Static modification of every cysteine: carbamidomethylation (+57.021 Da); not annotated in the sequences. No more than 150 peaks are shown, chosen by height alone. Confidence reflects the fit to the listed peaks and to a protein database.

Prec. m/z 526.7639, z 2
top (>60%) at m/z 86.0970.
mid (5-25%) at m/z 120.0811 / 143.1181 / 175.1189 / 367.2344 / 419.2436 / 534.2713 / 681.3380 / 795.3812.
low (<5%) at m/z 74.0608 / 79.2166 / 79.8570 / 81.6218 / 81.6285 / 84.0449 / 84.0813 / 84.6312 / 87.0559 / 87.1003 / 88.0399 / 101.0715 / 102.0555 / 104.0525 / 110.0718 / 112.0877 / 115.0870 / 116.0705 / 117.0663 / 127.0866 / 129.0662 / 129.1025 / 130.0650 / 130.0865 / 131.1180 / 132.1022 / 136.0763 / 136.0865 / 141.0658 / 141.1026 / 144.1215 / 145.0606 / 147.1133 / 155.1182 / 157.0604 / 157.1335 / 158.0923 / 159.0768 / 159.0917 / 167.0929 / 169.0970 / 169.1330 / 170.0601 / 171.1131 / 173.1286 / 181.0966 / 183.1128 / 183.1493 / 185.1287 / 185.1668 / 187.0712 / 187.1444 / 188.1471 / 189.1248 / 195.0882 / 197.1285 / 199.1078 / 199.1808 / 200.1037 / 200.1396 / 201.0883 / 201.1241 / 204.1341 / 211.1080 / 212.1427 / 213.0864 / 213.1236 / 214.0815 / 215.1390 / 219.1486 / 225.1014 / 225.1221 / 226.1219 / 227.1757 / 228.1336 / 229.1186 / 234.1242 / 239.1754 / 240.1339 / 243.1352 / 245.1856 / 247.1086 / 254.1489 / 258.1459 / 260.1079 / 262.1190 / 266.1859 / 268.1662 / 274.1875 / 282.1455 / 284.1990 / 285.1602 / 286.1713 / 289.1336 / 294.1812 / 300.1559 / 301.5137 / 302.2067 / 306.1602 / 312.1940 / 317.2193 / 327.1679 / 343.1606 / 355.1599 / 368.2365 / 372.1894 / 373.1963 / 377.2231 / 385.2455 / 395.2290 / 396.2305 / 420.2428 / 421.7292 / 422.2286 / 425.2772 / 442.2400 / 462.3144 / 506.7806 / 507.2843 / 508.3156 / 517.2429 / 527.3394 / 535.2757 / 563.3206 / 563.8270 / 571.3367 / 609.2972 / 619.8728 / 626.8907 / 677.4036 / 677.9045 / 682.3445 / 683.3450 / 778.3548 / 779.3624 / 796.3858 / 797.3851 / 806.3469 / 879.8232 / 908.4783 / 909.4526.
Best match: SGLNFDIMR (0.99)
Molecular formula: C45H73N13O14S
Calculated monoisotopic mass: 1051.5121 Da
Precursor mass error: +1.1 ppm
Explained intensity: 62%
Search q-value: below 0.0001
Source protein: Cysteine--tRNA ligase (cysS, A0ABY6I7I7)
Organism: Streptomyces peucetius
Neutral mass: 1051.513 Da
Residues the ladder does not order: S1-G2
Fragment matches: 86.0970 [immonium L/I] | 87.0559 [immonium N] | 87.1003 [immonium L/I iso1] | 88.0399 [immonium D] | 104.0525 [immonium M] | 112.0877 [immonium R-NH3] | 117.0663 [a2+] | 120.0811 [immonium F] | 143.1181 [GL-CO internal] | 144.1215 [GL-CO internal iso1] | 145.0606 [b2+] | 158.0923 [y1-NH3+] | 171.1131 [GL internal] | 175.1189 [y1+] | 200.1396 [LN-CO internal] | 201.1241 [DI-CO internal] | 228.1336 [LN internal] | 229.1186 [DI internal] | 234.1242 [NF-CO internal] | 240.1339 [b3-H2O+] | 258.1459 [b3+] | 262.1190 [NF internal] | 289.1336 [y2-NH3+] | 306.1602 [y2+] | 355.1599 [b4-NH3+] | 372.1894 [b4+] | 373.1963 [b4+ iso1] | 419.2436 [y3+] | 420.2428 [y3+ iso1] | 517.2429 [y4-NH3+] | 534.2713 [y4+] | 535.2757 [y4+ iso1] | 681.3380 [y5+] | 682.3445 [y5+ iso1] | 683.3450 [y5+ iso2] | 778.3548 [y6-NH3+] | 779.3624 [y6-NH3+ iso1] | 795.3812 [y6+] | 796.3858 [y6+ iso1] | 797.3851 [y6+ iso2]

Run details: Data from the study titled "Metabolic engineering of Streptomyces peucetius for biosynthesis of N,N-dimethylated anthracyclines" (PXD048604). The sample was sourced from Streptomyces peucetius subsp. caesius. The digesting enzyme was trypsin. Spectra were acquired by HCD fragmentation; the instrument was Q Exactive HF.